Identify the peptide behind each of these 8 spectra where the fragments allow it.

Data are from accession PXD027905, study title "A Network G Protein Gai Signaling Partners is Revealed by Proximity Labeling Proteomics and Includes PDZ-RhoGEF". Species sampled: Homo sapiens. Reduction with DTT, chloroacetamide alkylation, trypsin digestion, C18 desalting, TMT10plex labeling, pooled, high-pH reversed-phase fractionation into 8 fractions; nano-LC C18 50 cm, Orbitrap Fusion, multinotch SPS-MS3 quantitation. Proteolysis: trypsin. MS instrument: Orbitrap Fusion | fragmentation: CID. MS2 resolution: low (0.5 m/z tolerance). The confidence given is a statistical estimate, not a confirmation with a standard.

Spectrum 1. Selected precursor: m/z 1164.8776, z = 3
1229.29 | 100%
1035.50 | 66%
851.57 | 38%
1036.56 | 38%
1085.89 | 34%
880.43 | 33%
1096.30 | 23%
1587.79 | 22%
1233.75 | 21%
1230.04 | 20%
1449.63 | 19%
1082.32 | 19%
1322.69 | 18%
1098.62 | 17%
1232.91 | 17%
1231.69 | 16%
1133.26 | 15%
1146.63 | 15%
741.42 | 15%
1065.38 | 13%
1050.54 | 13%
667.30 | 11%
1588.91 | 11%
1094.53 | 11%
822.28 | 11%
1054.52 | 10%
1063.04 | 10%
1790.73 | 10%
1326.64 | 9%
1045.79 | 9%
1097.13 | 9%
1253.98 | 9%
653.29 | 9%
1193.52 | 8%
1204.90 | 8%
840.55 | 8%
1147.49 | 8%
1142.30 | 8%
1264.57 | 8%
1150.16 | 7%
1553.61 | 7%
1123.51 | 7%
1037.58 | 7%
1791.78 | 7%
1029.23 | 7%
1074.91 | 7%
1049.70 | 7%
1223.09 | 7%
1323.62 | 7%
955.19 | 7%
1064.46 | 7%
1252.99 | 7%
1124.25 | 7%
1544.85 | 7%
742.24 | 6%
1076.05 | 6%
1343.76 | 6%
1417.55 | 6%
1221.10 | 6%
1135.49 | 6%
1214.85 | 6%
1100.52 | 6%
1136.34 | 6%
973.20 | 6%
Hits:
1) [TMT6plex]-SSTMGELEEEPAQGDSNPPRDPGVEMTVFR as its M+1 isotope: outside chance
2) [TMT6plex]-SSTMGELEEEPAQ[Deamidated]GDSNPPRDPGVEMTVFR: outside chance
3) [TMT6plex]-SSTMGELEEEPAQGDSN[Deamidated]PPRDPGVEMTVFR: outside chance
Deamidation and a 13C precursor both add about 1 Da.
Protein: Pecanex-like protein 3 (PCNX3, Q9H6A9)
Location: 95-124
Organism: Homo sapiens
Measured neutral mass: 3491.611 Da (M+1 peak)
Matched peaks, taking the likeliest candidate: y5 = 653.29 | y9 = 1035.50 | y15 2+ = 851.57 | y20 2+ = 1085.89 | y21 2+ = 1150.16 | y22 2+ = 1214.85 | y28 2+ = 1544.85 | b6 = 822.28 | b8 = 1064.46 | b9 = 1193.52 | b10 = 1322.69 | b15 = 1790.73 | b21 2+ = 1229.29 | y24-H2O 2+ = 1326.64 | y9 isotope = 1036.56 | b10 isotope = 1323.62 | b15 isotope = 1791.78

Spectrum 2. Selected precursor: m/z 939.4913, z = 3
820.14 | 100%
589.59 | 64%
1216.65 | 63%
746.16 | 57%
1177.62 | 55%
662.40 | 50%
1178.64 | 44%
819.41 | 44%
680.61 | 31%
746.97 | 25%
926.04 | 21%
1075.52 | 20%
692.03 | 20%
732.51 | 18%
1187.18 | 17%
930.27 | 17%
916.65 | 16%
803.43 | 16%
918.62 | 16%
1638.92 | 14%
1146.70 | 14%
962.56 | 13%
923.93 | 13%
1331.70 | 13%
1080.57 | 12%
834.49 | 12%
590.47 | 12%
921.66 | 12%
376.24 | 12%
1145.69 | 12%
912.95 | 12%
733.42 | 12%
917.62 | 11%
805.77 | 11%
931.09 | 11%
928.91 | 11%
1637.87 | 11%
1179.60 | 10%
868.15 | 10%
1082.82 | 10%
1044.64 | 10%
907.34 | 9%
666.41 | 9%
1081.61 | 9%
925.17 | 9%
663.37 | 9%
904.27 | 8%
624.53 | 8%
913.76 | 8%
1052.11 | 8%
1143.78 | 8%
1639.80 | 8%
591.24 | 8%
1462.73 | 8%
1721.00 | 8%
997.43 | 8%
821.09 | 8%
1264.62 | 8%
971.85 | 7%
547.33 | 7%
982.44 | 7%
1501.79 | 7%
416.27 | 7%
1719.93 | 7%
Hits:
1) [TMT6plex]-K[TMT6plex]C[Carbamidomethyl]PLC[Carbamidomethyl]ELMFPPNYDQSK[TMT6plex] as its M+2 isotope: probable
2) [TMT6plex]-K[TMT6plex]C[Carbamidomethyl]PLC[Carbamidomethyl]ELMFPPN[Deamidated]YDQSK[TMT6plex] as its M+1 isotope: outside chance
Deamidation and a 13C precursor both add about 1 Da.
Calculated mass: 2813.4523 Da
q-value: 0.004
Protein: Tax1-binding protein 1 (TAX1BP1, Q86VP1)
Location: 729-745
Organism: Homo sapiens
Measured neutral mass: 2815.452 Da (M+2 peak)
Matched peaks, taking the likeliest candidate: y1 = 376.24 | y7 = 1080.57 | y8 = 1177.62 | y8 2+ = 589.59 | y9 2+ = 662.40 | b7 2+ = 680.61 | b8 2+ = 746.16 | b9 = 1637.87 | b9 2+ = 819.41 | b10 2+ = 868.15 | b11 2+ = 916.65 | a7 = 1331.70 | y7 isotope = 1081.61 | y8 isotope = 1178.64

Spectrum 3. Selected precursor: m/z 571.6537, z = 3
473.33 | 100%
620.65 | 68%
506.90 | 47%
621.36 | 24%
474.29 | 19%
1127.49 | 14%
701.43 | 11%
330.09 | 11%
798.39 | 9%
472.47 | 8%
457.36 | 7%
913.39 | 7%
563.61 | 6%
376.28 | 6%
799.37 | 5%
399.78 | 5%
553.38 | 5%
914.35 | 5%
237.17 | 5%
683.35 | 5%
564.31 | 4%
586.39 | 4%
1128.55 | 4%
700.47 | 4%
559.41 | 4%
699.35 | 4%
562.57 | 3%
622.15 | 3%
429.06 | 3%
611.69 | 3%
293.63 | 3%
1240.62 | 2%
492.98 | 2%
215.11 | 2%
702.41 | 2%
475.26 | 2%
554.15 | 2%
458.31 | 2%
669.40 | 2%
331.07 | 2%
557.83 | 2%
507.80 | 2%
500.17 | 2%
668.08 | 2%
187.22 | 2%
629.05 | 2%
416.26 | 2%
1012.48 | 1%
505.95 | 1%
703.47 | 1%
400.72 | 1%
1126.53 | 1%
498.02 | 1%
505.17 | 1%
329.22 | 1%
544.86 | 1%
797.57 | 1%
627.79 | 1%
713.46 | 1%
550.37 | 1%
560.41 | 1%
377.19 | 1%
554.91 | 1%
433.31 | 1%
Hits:
1) [TMT6plex]-GEGPEVDVN[Deamidated]LPK[TMT6plex]: secure
Calculated mass: 1711.9398 Da
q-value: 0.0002
Protein: Neuroblast differentiation-associated protein AHNAK (AHNAK, Q09666)
Organism: Homo sapiens
Measured neutral mass: 1711.939 Da
Matched peaks: y1 = 376.28 | y2 = 473.33 | y3 = 586.39 | y3 2+ = 293.63 | y4 = 701.43 | b2 = 416.26 | b5 = 699.35 | b6 = 798.39 | b6 2+ = 399.78 | b7 = 913.39 | b7 2+ = 457.36 | b8 = 1012.48 | b8 2+ = 506.90 | b9 = 1127.49 | b11 2+ = 669.40 | y4-H2O = 683.35 | y9 2+ or b10 2+ = 620.65 | y1 isotope = 377.19 | y2 isotope = 474.29 | y4 isotope = 702.41 | b6 isotope = 799.37 | b7 isotope = 914.35 | b9 isotope = 1128.55

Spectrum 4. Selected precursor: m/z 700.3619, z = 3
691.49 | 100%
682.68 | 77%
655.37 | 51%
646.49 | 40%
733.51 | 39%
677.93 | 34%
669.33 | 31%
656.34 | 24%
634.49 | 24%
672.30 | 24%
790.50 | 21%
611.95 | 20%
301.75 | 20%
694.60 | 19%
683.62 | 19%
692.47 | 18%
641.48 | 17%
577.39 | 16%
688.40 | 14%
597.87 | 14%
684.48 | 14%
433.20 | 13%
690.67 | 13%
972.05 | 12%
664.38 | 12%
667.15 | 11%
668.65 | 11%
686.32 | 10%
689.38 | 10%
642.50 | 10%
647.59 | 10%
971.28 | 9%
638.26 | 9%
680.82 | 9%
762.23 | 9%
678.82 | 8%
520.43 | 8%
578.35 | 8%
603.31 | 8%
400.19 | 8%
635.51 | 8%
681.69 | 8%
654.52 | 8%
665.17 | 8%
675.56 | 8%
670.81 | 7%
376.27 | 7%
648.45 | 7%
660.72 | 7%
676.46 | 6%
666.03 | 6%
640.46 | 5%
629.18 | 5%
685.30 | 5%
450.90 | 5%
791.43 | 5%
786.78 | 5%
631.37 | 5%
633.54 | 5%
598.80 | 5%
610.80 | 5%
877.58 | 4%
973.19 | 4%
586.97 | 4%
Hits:
1) [TMT6plex]-RTN[Deamidated]STGGSSGSSVGGGSGK[TMT6plex]: probable
Calculated mass: 2098.0656 Da
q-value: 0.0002
Protein: ELKS/Rab6-interacting/CAST family member 1 (ERC1, Q8IUD2)
Location: 34-52
Organism: Homo sapiens
Measured neutral mass: 2098.064 Da
Matched peaks: y1 = 376.27 | y3 = 520.43 | y4 = 577.39 | y5 = 634.49 | y6 = 691.49 | y8 = 877.58 | b3 2+ = 301.75 | b11 2+ = 611.95 | b14 2+ = 733.51 | b15 2+ = 762.23 | b12-H2O 2+ or y14-H2O 2+ = 646.49 | y14 2+ or b12 2+ = 655.37 | y7 or b5 = 790.50 | precursor-H2O 3+ = 694.60 | y4 isotope = 578.35 | y5 isotope = 635.51 | y6 isotope = 692.47

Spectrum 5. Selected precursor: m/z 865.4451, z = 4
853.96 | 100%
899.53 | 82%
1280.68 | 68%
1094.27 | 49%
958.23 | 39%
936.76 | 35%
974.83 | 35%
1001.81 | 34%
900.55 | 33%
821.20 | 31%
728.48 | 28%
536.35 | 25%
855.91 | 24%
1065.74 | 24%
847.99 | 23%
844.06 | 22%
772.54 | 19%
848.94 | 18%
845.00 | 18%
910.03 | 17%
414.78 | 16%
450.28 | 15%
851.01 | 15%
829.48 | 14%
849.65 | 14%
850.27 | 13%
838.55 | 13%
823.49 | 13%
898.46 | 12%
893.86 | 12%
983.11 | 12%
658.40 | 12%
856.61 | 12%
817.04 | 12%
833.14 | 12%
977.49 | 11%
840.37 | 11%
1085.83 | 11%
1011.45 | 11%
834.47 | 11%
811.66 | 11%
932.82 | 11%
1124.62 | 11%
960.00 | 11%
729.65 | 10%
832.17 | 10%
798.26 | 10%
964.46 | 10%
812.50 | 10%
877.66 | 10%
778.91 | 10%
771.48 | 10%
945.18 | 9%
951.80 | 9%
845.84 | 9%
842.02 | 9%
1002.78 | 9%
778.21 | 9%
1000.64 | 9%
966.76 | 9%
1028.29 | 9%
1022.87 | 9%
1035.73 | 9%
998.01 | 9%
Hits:
1) [TMT6plex]-VGGTNLGAPGAFGQSPFSQPPAPPHQNTFPPR as its M+1 isotope: uncertain
2) [TMT6plex]-VGGTNLGAPGAFGQSPFSQPPAPPHQN[Deamidated]TFPPR: outside chance
3) [TMT6plex]-VGGTNLGAPGAFGQSPFSQ[Deamidated]PPAPPHQNTFPPR: outside chance
Measured neutral mass: 3457.751 Da (M+1 peak)
Matched peaks, taking the likeliest candidate: y13 2+ = 728.48 | y17 2+ = 958.23 | y18 2+ = 1001.81 | y19 2+ = 1065.74 | y20 2+ = 1094.27 | y24 3+ = 853.96 | y25 3+ = 877.66 | b5 = 658.40 | b6 = 771.48 | b8 = 899.53 | b11 = 1124.62 | b16 2+ = 821.20 | b8 isotope = 900.55

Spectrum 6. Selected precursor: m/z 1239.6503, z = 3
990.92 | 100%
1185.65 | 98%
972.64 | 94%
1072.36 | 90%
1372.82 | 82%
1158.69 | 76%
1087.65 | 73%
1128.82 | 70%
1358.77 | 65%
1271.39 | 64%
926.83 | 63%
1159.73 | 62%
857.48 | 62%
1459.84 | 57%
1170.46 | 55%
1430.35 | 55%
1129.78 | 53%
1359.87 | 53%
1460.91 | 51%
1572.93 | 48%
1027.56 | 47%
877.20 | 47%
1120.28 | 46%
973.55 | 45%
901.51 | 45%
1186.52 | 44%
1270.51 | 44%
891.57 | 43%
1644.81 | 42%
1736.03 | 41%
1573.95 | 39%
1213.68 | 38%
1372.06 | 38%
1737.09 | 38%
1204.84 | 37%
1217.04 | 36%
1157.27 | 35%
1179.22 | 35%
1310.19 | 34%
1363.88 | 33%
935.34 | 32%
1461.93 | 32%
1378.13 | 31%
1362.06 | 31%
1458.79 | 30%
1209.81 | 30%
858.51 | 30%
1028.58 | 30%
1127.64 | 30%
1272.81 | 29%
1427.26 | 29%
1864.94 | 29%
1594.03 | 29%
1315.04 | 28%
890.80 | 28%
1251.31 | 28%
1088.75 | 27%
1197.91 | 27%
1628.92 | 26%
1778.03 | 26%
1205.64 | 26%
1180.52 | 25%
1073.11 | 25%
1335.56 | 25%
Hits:
1) [TMT6plex]-AQ[Deamidated]EALDAVSTLEEGHAQYLTSLADASALVAALTR as its M+1 isotope: uncertain
2) [TMT6plex]-AQEALDAVSTLEEGHAQ[Deamidated]YLTSLADASALVAALTR as its M+1 isotope: outside chance
3) [TMT6plex]-AQEALDAVSTLEEGHAQYLTSLADASALVAALTR as its M+2 isotope: outside chance
Deamidation and a 13C precursor both add about 1 Da.
Protein: Huntingtin-interacting protein 1-related protein (HIP1R, O75146)
Location: 661-694
Organism: Homo sapiens
Measured neutral mass: 3715.929 Da (M+1 peak)
Matched peaks, taking the likeliest candidate: y9 = 901.51 | y10 = 972.64 | y11 = 1087.65 | y12 = 1158.69 | y14 = 1358.77 | y15 = 1459.84 | y16 = 1572.93 | y17 = 1736.03 | b12 = 1458.79 | b14 = 1644.81 | b15 2+ = 891.57 | b17 2+ = 990.92 | b23 2+ = 1315.04 | b24 2+ = 1372.82 | b30 2+ = 1628.92 | y10 isotope = 973.55 | y11 isotope = 1088.75 | y12 isotope = 1159.73 | y14 isotope = 1359.87 | y15 isotope = 1460.91 | y16 isotope = 1573.95 | y17 isotope = 1737.09

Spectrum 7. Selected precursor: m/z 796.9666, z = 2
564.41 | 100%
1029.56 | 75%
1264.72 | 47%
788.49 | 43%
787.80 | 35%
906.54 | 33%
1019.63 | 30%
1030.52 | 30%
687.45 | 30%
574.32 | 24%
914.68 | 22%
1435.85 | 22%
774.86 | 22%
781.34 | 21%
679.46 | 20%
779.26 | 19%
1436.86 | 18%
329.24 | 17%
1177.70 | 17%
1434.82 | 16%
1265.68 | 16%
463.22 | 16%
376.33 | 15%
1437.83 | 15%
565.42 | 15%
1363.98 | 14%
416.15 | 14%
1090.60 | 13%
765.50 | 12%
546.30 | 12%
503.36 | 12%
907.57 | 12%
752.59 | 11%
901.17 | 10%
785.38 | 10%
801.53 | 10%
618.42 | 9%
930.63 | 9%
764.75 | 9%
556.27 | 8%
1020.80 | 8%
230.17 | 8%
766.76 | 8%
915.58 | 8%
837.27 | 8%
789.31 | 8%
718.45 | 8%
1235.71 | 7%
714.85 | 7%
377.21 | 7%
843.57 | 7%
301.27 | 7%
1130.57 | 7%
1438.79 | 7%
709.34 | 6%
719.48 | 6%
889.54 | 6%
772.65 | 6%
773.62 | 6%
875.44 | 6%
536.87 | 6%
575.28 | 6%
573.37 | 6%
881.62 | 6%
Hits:
1) [TMT6plex]-VSSALNLDTSK[TMT6plex]: secure
Calculated mass: 1591.9187 Da
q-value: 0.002
Protein: Neuroblast differentiation-associated protein AHNAK (AHNAK, Q09666)
Location: 5602-5612
Organism: Homo sapiens
Measured neutral mass: 1591.919 Da
Specificity: one end was not made by the enzyme
Matched peaks: y1 = 376.33 | y2 = 463.22 | y3 = 564.41 | y4 = 679.46 | y6 = 906.54 | y7 = 1019.63 | y8 = 1090.60 | y9 = 1177.70 | y10 = 1264.72 | b1 = 329.24 | b2 = 416.15 | b3 = 503.36 | b4 = 574.32 | b5 = 687.45 | b6 = 801.53 | b7 = 914.68 | b8 = 1029.56 | b9 = 1130.57 | y6-NH3 = 889.54 | y8-H2O 2+ = 536.87 | b4-H2O = 556.27 | a1 = 301.27 | precursor-H2O 2+ = 787.80 | y3 isotope = 565.42 | b4 isotope = 575.28 | y6 isotope = 907.57 | b7 isotope = 915.58 | y7 isotope = 1020.80 | b8 isotope = 1030.52 | y10 isotope = 1265.68

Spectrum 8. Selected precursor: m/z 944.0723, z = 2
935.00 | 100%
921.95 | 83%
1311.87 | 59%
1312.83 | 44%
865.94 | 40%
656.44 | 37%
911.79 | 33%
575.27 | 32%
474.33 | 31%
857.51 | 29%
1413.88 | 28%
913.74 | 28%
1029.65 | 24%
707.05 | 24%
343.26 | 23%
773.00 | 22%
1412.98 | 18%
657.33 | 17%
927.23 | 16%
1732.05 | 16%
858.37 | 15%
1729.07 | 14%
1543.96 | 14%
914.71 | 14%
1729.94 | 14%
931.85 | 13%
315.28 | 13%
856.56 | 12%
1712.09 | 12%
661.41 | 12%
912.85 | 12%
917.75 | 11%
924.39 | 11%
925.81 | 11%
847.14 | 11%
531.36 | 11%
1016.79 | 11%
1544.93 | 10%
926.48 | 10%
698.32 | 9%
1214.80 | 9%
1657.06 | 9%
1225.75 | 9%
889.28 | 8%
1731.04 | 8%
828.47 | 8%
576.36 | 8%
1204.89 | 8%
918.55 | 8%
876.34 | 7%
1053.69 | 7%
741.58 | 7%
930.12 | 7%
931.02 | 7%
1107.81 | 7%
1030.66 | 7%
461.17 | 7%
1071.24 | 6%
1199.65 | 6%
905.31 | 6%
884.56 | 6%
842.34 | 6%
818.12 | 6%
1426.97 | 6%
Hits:
1) [TMT6plex]-LMTPK[TMT6plex]PVSIATNR as its M+1 isotope: secure
Calculated mass: 1885.1225 Da
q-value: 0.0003
Protein: Nuclear pore complex protein Nup153 (NUP153, P49790)
Location: 367-379
Organism: Homo sapiens
Measured neutral mass: 1886.130 Da (M+1 peak)
Matched peaks: y4 = 461.17 | y6 = 661.41 | y8 = 857.51 | y9 = 1214.80 | y10 = 1311.87 | y10 2+ = 656.44 | y11 = 1412.98 | y11 2+ = 707.05 | y12 = 1543.96 | b1 = 343.26 | b2 = 474.33 | b3 = 575.27 | b5 = 1029.65 | b7 = 1225.75 | b12 = 1712.09 | b12 2+ = 856.56 | a1 = 315.28 | precursor-H2O 2+ = 935.00 | b3 isotope = 576.36 | y8 isotope = 858.37 | b5 isotope = 1030.66 | y12 isotope = 1544.93